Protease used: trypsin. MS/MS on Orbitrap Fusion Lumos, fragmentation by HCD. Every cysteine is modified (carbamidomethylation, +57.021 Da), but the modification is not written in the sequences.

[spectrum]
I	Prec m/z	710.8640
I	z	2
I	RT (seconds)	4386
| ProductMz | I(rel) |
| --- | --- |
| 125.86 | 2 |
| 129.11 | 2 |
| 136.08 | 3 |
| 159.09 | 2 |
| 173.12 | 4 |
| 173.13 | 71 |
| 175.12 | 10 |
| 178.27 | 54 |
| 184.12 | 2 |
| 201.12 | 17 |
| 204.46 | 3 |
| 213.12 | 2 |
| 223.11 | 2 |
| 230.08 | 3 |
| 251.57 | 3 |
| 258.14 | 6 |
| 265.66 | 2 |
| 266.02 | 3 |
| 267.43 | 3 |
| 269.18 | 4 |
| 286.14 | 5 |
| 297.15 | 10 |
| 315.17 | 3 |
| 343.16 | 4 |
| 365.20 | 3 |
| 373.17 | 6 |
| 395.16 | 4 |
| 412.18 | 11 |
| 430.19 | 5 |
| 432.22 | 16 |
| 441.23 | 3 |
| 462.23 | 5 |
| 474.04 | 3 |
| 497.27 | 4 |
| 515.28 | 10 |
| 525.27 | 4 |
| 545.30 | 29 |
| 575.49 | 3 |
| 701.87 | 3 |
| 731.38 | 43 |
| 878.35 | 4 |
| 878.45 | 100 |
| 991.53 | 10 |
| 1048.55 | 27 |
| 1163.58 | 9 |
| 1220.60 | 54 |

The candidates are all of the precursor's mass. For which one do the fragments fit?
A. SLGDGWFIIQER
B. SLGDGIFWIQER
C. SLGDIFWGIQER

Result: B, SLGDGIFWIQER.

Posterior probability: 0.99
Labelled peaks:
y1	175.12
y3	432.22
y4	545.30
y5	731.38
y6	878.45
y7	991.53
y8	1048.55
y9	1163.58
y10	1220.60
b2	201.12
b3	258.14
b4	373.17
b5	430.19
b5-H2O	412.18
b6-H2O	525.27
a2	173.13
internal GDG	230.08
internal LGD	286.14
internal LGDG	343.16
imm. W	159.09